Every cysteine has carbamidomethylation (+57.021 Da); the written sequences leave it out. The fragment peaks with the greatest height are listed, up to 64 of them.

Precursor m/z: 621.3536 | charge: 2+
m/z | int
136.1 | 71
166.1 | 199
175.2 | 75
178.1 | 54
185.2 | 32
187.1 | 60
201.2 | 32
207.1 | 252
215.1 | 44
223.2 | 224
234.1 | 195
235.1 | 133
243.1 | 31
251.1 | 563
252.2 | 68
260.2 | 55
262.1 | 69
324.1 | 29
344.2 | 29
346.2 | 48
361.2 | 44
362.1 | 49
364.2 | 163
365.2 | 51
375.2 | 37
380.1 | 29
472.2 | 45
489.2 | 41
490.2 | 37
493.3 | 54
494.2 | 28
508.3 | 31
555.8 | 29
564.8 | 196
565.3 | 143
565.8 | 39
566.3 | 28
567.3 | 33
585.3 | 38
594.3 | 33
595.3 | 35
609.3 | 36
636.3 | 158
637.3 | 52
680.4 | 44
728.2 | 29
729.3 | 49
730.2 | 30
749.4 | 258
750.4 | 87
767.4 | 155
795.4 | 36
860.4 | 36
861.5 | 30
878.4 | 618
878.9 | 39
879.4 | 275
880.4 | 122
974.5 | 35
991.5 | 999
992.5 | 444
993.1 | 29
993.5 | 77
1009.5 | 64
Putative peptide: IHLELFNLSR
Match confidence: 99%
Runners-up: none
PTMs: none; Formula: C57H92N16O15; Theoretical neutral mass: 1240.6928 Da; Precursor error: -0.1 ppm; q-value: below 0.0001; Precursor neutral mass: 1240.693 Da
Peak labels: 175.2 -> y1, 223.2 -> a2, 234.1 -> b2-NH3, 251.1 -> b2, 262.1 -> y2, 346.2 -> b3-H2O, 364.2 -> b3, 365.2 -> b3+i, 375.2 -> y3, 472.2 -> y4-NH3, 489.2 -> y4, 493.3 -> b4, 564.8 -> y9^2, 636.3 -> y5, 637.3 -> y5+i, 749.4 -> y6, 750.4 -> y6+i, 860.4 -> y7-H2O, 878.4 -> y7, 974.5 -> y8-NH3, 991.5 -> y8, 992.5 -> y8+i

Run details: Species of origin: Trichodesmium erythraeum IMS101. Conditions of this sample: strain: IMS101. The proteins underwent trypsin digestion. Data acquired on Orbitrap Fusion. MS2 resolution: low (0.5 m/z tolerance).